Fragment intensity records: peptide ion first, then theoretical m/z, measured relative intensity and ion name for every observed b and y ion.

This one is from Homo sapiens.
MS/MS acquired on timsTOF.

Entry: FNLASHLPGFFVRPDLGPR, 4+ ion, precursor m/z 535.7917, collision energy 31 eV
442.277 53 y4+
455.267 44 y8++
528.801 59 y9++
602.335 32 y10++
630.846 36 y11++
654.357 28 y6+
670.331 15 b6+
679.372 100 y12++
735.914 36 y13++
783.415 32 b7+
804.444 58 y14++
810.458 44 y7+
847.960 49 y15++
883.478 28 y16++

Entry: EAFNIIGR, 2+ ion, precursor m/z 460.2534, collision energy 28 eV
232.140 43 y2+
345.224 66 y3+
348.155 24 b3+
458.309 41 y4+
462.198 15 b4+
572.352 46 y5+
575.282 27 b5+
719.420 100 y6+
745.388 20 b7+
790.457 53 y7+

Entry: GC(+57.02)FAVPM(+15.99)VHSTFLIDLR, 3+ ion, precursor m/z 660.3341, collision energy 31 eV
288.203 62 y2+
436.165 68 b4+
516.314 73 y4+
535.233 90 b5+
674.358 39 y11++
722.884 100 y12++
772.419 60 y13++
807.937 81 y14++
881.471 51 y15++
1101.605 47 y9+

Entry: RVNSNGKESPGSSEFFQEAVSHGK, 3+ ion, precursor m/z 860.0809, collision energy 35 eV
341.193 26 y3+
370.220 64 b3+
428.220 40 y8++
428.225 35 y4+
527.294 38 y5+
598.331 32 y6+
803.878 43 y15++
862.405 29 b16++
926.435 18 b17++
1026.474 100 b19++
1076.009 45 b20++
1216.565 26 b23++

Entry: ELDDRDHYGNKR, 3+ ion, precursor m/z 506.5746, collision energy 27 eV
358.161 24 b3+
387.704 71 y6++
473.188 14 b4+
474.278 47 y4+
522.723 79 b8++
580.781 59 y9++
629.289 54 b5+
637.342 26 y5+
638.295 100 y10++
672.302 45 b11++
694.837 49 y11++
744.316 29 b6+
881.375 16 b7+

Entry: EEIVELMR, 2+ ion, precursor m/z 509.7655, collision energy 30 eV
259.092 18 b2+
306.159 13 y2+
372.177 13 b3+
419.243 5 y3+
548.286 96 y4+
600.288 6 b5+
647.354 100 y5+
713.372 7 b6+
760.439 43 y6+
889.481 8 y7+

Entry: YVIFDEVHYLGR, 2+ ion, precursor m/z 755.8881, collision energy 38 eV
263.139 31 b2+
345.224 57 y3+
376.223 15 b3+
508.288 71 y4+
645.347 100 y5+
744.415 44 y6+
767.361 29 b6+
866.429 28 b7+
988.485 39 y8+
1135.553 50 y9+
1248.637 53 y10+

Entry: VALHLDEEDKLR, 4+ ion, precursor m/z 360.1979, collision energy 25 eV
288.203 100 y2+
416.298 82 y3+
452.722 66 y7++
531.325 55 y4+
577.794 76 y9++
660.367 55 y5+
789.410 46 y6+
904.437 64 y7+
1017.521 37 y8+

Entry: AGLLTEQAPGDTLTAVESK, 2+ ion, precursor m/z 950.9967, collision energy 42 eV
234.145 44 y2+
242.150 39 b3+
355.234 34 b4+
363.187 55 y3+
456.282 26 b5+
462.256 100 y4+
533.293 58 y5+
585.324 56 b6+
634.341 76 y6+
713.383 97 b7+
747.425 62 y7+
784.420 75 b8+
848.472 55 y8+
881.473 17 b9+
1020.521 18 y10+
1117.573 84 y11+
1188.611 23 y12+
1316.669 24 y13+
1445.712 14 y14+
1538.806 38 b16+
1546.760 19 y15+

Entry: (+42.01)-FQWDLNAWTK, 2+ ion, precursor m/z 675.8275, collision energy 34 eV
248.160 66 y2+
318.145 70 b2+
434.240 44 y3+
505.277 36 y4+
619.251 70 b4+
619.320 37 y5+
732.404 50 y6+
847.431 50 y7+
917.415 79 b7+
1033.510 100 y8+
1161.569 48 y9+

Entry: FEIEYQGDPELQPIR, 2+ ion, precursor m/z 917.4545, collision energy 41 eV
277.118 28 b2+
385.256 100 y3+
390.202 57 b3+
513.314 47 y4+
519.245 68 b4+
626.398 43 y5+
682.308 23 b5+
810.367 25 b6+
852.494 62 y7+
967.521 23 y8+
982.415 26 b8+
1024.542 67 y9+
1152.601 26 y10+
1208.511 41 b10+
1315.664 31 y11+
1444.707 28 y12+
1449.653 33 b12+

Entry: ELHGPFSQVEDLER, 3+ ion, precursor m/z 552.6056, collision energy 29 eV
304.162 43 y2+
380.193 48 b3+
380.695 100 y6++
417.246 73 y3+
437.214 49 b4+
448.717 41 b8++
498.251 59 b9++
532.273 77 y4+
661.315 24 y5+
681.336 94 b6+
707.341 38 y12++
741.349 45 b13++
760.384 78 y6+
768.367 54 b7+
888.442 59 y7+
896.426 31 b8+
995.495 68 b9+

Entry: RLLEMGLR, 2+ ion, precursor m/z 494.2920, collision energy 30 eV
345.224 100 y3+
383.277 48 b3+
476.265 75 y4+
512.319 73 b4+
605.308 24 y5+
643.360 36 b5+
700.381 20 b6+
718.392 65 y6+
813.465 16 b7+
831.476 30 y7+

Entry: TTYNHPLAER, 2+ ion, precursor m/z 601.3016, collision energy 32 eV
304.162 82 y2+
480.209 94 b4+
488.283 100 y4+
585.336 57 y5+
617.268 36 b5+
722.394 83 y6+
827.405 35 b7+
836.437 79 y7+
999.501 41 y8+